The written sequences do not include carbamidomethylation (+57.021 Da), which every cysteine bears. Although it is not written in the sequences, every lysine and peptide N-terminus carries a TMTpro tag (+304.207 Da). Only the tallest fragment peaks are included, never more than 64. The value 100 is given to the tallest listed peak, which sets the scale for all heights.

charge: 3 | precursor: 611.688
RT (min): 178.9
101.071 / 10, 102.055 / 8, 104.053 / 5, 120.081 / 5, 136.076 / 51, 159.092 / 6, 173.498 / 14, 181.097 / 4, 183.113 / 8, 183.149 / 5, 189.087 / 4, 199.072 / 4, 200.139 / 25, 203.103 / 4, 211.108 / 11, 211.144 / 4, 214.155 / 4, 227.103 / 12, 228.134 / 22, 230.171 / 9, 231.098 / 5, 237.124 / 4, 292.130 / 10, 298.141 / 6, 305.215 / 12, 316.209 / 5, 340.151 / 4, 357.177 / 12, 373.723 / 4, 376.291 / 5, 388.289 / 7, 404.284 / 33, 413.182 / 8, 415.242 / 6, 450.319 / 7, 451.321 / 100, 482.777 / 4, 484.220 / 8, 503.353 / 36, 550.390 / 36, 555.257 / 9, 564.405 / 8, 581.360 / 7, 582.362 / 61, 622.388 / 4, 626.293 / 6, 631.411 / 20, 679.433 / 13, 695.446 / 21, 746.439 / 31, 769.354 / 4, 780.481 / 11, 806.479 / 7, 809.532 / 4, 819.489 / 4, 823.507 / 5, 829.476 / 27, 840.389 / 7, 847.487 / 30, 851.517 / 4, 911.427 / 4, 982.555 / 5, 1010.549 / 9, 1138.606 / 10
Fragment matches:
y1+ +K 451.321
y2+ +M 582.362
y3+ +I 695.446
y4+ +Q 823.507
b1+ +V 404.284
b2+ +V 503.353
b3+ +Q 631.411
b4+ +D 746.439
b5+ +T 847.487
b6+ +Y 1010.549
b7+ +Q 1138.606
y4-NH3+ 806.479
b5-H2O+ 829.476
a1+ 376.291
a5+ 819.489
a6+ 982.555
int. VQ-CO 200.139
int. VQ 228.134
int. YQ 292.130
imm. Q 101.071
imm. M 104.053
imm. Y 136.076
whole tag 305.215
Peptide: VVQDTYQIMK (prob. 99%)
Formula: C70[13C]14H139N15[15N]4O23S
Calculated mass: 1832.0363 Da
Bond coverage: 9 of 9
From protein: Hepatocyte growth factor-regulated tyrosine kinase substrate (Hgs, Q99LI8)
Position in protein: 127-136
Organism: Mus musculus
Measured neutral mass: 1832.042 Da
Order taken from the database: none

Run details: organism=Mus musculus. The proteins had been digested by trypsin. Spectra from Orbitrap Fusion, fragmentation method HCD.